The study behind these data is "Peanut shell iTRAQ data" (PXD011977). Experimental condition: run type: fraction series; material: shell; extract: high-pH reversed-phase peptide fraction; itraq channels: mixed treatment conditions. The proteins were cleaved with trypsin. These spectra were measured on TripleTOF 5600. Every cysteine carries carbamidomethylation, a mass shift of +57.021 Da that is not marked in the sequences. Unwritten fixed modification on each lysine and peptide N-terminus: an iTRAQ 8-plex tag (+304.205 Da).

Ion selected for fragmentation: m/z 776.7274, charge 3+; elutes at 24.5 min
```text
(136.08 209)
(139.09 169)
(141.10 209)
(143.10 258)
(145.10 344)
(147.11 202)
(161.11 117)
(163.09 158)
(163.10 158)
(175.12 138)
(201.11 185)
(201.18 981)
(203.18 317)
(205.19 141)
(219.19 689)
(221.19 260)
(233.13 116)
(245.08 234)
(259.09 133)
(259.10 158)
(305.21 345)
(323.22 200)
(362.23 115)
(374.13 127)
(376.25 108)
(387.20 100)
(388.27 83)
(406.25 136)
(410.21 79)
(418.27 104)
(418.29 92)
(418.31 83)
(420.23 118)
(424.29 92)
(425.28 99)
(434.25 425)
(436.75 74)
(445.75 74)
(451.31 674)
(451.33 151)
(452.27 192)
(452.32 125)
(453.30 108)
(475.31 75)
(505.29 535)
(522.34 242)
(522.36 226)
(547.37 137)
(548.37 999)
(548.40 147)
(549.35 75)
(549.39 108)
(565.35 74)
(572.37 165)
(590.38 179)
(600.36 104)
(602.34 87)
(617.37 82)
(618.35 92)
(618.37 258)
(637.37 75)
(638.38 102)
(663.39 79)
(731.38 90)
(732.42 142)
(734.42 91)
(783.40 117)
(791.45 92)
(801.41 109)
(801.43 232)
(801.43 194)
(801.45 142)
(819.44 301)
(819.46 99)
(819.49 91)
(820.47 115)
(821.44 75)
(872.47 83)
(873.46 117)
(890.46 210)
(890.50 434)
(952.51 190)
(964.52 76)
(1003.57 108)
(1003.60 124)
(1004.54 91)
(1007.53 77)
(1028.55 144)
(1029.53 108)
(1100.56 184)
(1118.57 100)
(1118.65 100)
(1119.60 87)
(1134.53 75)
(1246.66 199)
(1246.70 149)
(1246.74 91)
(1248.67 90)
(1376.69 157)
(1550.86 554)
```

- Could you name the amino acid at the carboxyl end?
  Lysine, written K.

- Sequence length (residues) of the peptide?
  Number of residues: 16.

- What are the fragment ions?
    548.37 y(2)
  663.39 y(3)
  734.42 y(4)
  952.51 y(6)
  434.25 b(1)
  505.29 b(2)
  618.37 b(3)
  732.42 b(4)
  819.46 b(5)
  890.50 b(6)
  1003.57 b(7)
  1376.69 b(10)
  600.36 b(3)-H2O
  801.43 b(5)-H2O
  872.47 b(6)-H2O
  873.46 b(6)-NH3
  406.25 a(1)
  590.38 a(3)

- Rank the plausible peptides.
  1) EALNSALDEEMSADPK (confident, 99%)

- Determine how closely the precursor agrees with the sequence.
  Theory gives m/z 776.7331; the error is then -7.4 ppm.